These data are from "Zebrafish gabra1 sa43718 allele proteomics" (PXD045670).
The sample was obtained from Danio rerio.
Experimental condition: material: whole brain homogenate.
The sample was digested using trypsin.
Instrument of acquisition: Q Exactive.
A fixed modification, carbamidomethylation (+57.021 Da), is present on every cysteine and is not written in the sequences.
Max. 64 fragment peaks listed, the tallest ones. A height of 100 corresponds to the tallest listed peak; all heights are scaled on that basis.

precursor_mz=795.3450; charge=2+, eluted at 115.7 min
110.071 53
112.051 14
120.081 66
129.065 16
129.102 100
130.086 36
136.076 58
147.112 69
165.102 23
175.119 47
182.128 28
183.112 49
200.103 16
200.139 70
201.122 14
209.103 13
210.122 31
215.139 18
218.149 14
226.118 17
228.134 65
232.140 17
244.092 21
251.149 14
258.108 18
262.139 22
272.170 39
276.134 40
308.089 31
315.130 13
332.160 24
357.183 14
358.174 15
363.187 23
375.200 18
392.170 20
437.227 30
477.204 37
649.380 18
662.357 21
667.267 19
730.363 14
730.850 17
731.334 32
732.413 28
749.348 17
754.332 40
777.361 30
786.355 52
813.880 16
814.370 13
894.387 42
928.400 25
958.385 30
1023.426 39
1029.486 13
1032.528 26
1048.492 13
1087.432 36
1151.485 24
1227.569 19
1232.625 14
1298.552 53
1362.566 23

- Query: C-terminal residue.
  The residue is arginine (R).

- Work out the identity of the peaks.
  175.119 y1, 232.140 y2, 392.170 y3, 667.267 y5, 958.385 y7, 1087.432 y8, 1362.566 y10, 228.134 b2, 375.200 b3, 894.387 y7-CH4SO, 1023.426 y8-CH4SO, 1151.485 y9-CH4SO, 1298.552 y10-CH4SO, 210.122 b2-H2O, 358.174 b3-NH3, 777.361 b6-H2O, 200.139 a2, 120.081 imm F, 136.076 imm Y

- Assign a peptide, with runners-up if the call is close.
  QVFQEYQQM[+15.9949]CGR (0.99)

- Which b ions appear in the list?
  b2 and b3.

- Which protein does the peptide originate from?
  Annexin (anxa11b, A0A8M1PC84), residues 373 to 384.

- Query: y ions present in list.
  y1, y2, y3, y5, y7, y8 and y10.

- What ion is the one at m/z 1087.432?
  For m/z 1087.432, the assignment is y8: the last 8 residues (EYQQMCGR), charge 1+.